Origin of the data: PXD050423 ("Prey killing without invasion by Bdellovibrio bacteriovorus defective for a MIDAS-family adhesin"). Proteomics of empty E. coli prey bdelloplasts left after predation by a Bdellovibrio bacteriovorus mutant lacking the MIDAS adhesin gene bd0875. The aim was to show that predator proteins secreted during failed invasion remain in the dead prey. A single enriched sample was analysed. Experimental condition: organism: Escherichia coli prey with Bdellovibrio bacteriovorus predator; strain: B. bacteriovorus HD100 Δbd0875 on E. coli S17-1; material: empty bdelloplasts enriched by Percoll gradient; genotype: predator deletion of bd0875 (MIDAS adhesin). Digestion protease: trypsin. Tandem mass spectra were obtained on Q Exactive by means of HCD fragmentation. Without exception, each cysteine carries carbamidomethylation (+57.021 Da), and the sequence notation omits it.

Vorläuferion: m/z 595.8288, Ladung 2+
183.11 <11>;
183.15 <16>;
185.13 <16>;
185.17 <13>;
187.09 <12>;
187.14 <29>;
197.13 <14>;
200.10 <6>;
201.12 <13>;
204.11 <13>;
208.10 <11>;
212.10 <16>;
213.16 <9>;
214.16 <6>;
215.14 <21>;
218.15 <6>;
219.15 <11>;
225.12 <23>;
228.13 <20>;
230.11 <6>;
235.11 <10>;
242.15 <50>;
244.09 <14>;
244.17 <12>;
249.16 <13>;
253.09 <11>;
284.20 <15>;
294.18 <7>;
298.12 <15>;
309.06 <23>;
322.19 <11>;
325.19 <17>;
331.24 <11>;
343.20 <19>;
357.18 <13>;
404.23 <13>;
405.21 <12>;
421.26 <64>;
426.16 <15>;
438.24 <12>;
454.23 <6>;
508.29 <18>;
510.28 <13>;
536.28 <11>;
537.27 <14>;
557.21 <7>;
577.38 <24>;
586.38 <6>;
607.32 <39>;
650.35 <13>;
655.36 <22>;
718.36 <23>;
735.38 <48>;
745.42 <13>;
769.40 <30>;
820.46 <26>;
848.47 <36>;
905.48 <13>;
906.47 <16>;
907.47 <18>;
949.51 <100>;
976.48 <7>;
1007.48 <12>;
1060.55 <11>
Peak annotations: a2 = 214.16, b2-NH3 = 225.12, b2 = 242.15, b3-H2O = 325.19, b3 = 343.20, y3-NH3 = 404.23, y3 = 421.26, y4 = 536.28, y5 = 607.32, y6-NH3 = 718.36, y6 = 735.38, y7 = 848.47, y8 = 949.51, y9-NH3 = 1060.55
Best hit: LQTLQADFVR
Probability correct: 99%
Modified residues: none
Mass error: -2.1 ppm
Explained intensity: 40%
Measured neutral mass: 1189.643 Da